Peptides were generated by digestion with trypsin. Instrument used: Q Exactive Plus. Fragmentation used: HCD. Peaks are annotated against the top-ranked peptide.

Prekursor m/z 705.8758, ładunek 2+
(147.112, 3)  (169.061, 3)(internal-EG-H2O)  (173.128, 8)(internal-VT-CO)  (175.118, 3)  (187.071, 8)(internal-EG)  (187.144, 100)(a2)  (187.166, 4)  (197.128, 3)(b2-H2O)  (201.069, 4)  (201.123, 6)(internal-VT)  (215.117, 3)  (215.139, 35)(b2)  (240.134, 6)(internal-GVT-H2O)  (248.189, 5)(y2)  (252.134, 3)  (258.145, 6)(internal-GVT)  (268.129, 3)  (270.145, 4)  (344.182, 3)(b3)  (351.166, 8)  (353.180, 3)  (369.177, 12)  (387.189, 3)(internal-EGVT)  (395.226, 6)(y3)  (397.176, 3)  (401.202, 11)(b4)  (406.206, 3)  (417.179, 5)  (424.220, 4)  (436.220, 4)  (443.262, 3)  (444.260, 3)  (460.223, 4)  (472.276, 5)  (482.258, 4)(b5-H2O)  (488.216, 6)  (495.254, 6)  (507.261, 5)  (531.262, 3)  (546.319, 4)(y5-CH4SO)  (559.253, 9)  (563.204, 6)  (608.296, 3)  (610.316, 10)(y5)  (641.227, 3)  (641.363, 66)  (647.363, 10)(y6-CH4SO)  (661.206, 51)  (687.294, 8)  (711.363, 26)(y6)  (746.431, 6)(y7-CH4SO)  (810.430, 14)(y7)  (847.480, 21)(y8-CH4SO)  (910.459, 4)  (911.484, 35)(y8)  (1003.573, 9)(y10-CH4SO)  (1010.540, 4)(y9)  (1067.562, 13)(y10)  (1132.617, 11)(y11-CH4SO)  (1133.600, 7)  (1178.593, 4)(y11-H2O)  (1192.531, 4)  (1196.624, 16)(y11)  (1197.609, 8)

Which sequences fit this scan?
1. TIEGVTVTSQM(ox)PK(+4) [99%]

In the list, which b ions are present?
b2, b3 and b4.

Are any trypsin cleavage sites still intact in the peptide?
Zero missed sites.